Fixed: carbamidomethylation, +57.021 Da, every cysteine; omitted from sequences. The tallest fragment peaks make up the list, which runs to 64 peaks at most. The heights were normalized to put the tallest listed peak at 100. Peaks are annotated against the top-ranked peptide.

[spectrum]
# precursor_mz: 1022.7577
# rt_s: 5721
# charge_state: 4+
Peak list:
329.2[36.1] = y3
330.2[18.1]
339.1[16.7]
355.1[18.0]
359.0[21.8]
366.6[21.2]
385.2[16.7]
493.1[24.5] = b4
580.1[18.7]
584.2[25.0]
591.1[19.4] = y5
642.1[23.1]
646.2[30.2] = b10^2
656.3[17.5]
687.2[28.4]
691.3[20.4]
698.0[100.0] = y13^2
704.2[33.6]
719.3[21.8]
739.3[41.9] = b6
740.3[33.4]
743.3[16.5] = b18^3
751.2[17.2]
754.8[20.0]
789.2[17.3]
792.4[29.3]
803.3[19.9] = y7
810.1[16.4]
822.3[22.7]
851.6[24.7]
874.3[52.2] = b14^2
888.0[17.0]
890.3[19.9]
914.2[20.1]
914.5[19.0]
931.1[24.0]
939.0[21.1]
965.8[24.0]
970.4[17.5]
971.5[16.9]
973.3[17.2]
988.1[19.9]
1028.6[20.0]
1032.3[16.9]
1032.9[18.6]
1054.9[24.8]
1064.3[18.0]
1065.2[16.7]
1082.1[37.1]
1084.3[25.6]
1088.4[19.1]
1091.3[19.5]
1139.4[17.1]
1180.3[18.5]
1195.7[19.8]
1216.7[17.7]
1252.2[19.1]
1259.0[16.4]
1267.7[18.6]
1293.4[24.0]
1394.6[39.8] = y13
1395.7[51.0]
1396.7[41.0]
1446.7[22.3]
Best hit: Q[-17.0265]HEDFVWLHDTLIETTDYAGLIIPPAPTKPDFDGPR - very low
Precursor neutral mass: 4087.002 Da

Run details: Digest: trypsin. Fragmentation by HCD. Fragment tolerance: 0.5 m/z.